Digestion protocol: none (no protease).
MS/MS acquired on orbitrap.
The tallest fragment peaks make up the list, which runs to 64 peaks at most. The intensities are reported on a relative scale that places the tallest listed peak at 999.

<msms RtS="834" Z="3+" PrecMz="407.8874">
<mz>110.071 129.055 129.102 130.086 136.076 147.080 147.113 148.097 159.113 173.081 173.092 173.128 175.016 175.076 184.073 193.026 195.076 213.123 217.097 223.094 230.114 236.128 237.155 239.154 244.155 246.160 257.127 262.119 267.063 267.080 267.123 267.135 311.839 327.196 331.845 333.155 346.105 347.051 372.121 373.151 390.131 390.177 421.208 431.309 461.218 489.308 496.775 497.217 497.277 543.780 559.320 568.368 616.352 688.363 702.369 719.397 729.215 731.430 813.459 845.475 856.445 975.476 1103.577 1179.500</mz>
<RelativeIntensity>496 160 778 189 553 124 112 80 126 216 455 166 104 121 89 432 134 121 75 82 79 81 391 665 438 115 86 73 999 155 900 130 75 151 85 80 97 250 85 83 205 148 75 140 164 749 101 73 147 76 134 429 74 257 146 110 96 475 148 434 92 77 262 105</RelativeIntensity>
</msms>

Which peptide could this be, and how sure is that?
{"TQFNYHRKK": "high"}

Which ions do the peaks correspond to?
110.071 is immonium H, 129.102 is y1-H2O, 130.086 is y1-NH3, 136.076 is immonium Y, 147.113 is y1, 230.114 is b2, 390.177 is internal QFN, 431.309 is y3, 496.775 is y7++, 568.368 is y4, 731.430 is y5, 845.475 is y6, 1103.577 is y8-NH3